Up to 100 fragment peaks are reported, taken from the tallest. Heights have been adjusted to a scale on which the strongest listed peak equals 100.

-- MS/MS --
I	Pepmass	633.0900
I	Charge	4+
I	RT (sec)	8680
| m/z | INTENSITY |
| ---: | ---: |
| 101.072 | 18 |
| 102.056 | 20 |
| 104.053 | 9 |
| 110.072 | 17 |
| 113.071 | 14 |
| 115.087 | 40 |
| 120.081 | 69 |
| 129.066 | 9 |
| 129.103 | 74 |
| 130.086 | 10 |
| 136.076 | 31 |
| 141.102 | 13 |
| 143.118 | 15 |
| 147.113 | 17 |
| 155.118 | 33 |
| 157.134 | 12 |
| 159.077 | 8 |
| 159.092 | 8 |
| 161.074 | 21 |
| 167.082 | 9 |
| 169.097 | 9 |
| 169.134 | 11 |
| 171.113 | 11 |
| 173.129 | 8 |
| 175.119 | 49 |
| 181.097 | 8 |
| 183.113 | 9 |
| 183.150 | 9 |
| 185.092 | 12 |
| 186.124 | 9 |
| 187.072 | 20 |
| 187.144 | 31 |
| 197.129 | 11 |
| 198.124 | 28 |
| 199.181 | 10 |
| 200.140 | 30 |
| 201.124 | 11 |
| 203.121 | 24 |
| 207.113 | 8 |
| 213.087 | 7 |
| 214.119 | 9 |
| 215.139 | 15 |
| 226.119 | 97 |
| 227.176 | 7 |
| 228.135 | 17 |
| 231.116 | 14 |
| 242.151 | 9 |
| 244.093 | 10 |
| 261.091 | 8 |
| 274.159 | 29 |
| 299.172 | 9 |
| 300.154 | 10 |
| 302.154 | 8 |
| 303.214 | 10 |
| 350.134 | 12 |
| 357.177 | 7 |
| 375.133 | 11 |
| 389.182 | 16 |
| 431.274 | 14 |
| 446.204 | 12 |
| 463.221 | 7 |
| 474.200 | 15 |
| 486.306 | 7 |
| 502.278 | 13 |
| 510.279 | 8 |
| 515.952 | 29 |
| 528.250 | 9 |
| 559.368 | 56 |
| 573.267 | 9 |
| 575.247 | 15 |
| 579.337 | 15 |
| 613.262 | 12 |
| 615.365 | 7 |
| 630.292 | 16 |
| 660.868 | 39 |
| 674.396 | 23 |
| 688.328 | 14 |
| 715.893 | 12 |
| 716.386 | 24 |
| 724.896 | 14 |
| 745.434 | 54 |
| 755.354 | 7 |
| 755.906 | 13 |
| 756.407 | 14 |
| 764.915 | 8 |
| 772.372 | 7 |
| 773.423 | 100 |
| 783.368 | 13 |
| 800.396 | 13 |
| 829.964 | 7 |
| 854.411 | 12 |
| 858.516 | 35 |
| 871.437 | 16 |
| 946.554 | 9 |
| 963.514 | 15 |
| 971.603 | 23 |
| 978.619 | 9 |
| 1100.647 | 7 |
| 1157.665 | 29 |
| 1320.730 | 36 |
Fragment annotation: Imm-Q = 101.072 | Imm-E = 102.056 | Imm-M = 104.053 | internal GA = 129.066 | Imm-Y = 136.076 | internal GL-CO = 143.118 | internal GE-CO = 159.077 | internal GL = 171.113 | y1+ = 175.119 | internal NV-CO = 186.124 | internal GE = 187.072 | internal PQ-CO = 198.124 | internal LL-CO = 199.181 | a2+ = 203.121 | internal NV = 214.119 | internal PQ = 226.119 | internal LL = 227.176 | internal GLG = 228.135 | b2+ = 231.116 | internal LGA = 242.151 | internal EN = 244.093 | internal ME = 261.091 | internal GLGA = 299.172 | internal GEL = 300.154 | y2+ = 303.214 | internal YGE = 350.134 | internal MEN = 375.133 | internal PQY = 389.182 | y3+ = 431.274 | a4+ = 446.204 | internal YGEL = 463.221 | b4+ = 474.200 | y8++ = 486.306 | y13+++ = 515.952 | y4+ = 559.368 | b5+ = 573.267 | internal PQYGE = 575.247 | y10++ = 579.337 | b6-NH3+ = 613.262 | b6+ = 630.292 | y11++ = 660.868 | y5+ = 674.396 | internal PQYGEL = 688.328 | y12-H2O++ = 715.893 | y12-NH3++ = 716.386 | y12++ = 724.896 | y6+ = 745.434 | y13-NH3++ = 764.915 | y13++ = 773.423 | b8-NH3+ = 783.368 | b8+ = 800.396 | y14++ = 829.964 | b9-NH3+ = 854.411 | y7+ = 858.516 | b9+ = 871.437 | y8+ = 971.603 | y9+ = 1100.647 | y10+ = 1157.665 | y11+ = 1320.730
Interpretation: VMENVGLGALPQYGELLADKQKR
Chance of being right: 90%
PTMs: none
Chemical formula: C111H185N31O34S
Share of listed intensity explained: 64%
Bonds covered: 19 of 22
Source protein: B-cell lymphoma/leukemia 11B (BCL11B, Q9C0K0)
Position in protein: 598-620
Measured neutral mass: 2528.331 Da
Order taken from the database: V1-M2, E3-N4, L7-G8

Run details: This sample is of Homo sapiens origin. Sample conditions: material: peripheral blood mononuclear cells; treatment: inflammatory stimulation; extract: nuclear proteins; method: Q Exactive LC-MS/MS. The enzyme used for digestion was trypsin. MS2 fragmentation method: HCD.